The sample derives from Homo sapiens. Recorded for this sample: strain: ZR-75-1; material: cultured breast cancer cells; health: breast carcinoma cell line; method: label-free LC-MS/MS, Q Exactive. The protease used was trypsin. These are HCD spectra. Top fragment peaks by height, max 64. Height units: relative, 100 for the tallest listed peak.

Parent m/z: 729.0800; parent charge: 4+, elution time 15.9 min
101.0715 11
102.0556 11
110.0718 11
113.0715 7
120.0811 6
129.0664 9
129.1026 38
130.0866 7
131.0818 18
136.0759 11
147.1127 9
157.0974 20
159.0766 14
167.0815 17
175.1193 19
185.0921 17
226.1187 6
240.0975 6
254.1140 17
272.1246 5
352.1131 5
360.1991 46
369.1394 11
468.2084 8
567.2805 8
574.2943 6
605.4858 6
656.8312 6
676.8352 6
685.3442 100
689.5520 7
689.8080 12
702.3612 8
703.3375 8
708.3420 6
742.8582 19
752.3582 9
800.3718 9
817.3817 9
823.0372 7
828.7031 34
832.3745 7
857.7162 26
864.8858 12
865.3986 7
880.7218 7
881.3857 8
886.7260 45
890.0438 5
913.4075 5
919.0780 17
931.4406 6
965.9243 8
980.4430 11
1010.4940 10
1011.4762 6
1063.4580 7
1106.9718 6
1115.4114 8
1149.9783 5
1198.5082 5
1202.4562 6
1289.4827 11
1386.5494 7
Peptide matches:
1. ASPSSPGRQDSDEDDGPQRVEEVDQGR | 99%
PTMs: none
Formula: C114H181N39O51
Matched intensity: 63%
Cleavages seen: 16 of 26
Protein match: Tight junction protein ZO-3 (TJP3, O95049)
Taxon: Homo sapiens
Observed mass: 2912.291 Da
Explained peaks:
- imm Q, 101.0715
- imm E, 102.0556
- a2, 131.0818
- internal SP-CO, 157.0974
- b2, 159.0766
- internal SP-H2O, 167.0815
- y1, 175.1193
- internal SP, 185.0921
- internal PQ, 226.1187
- internal SPS-H2O, 254.1140
- internal SPS, 272.1246
- y3, 360.1991
- y5, 574.2943
- y11²⁺, 656.8312
- y12-NH3²⁺, 676.8352
- y12²⁺, 685.3442
- y6, 703.3375
- y13²⁺, 742.8582
- y14²⁺, 800.3718
- y22³⁺, 828.7031
- y7, 832.3745
- y23³⁺, 857.7162
- y15²⁺, 864.8858
- y24³⁺, 886.7260
- y16-H2O²⁺, 913.4075
- y25³⁺, 919.0780
- y8, 931.4406
- y17²⁺, 965.9243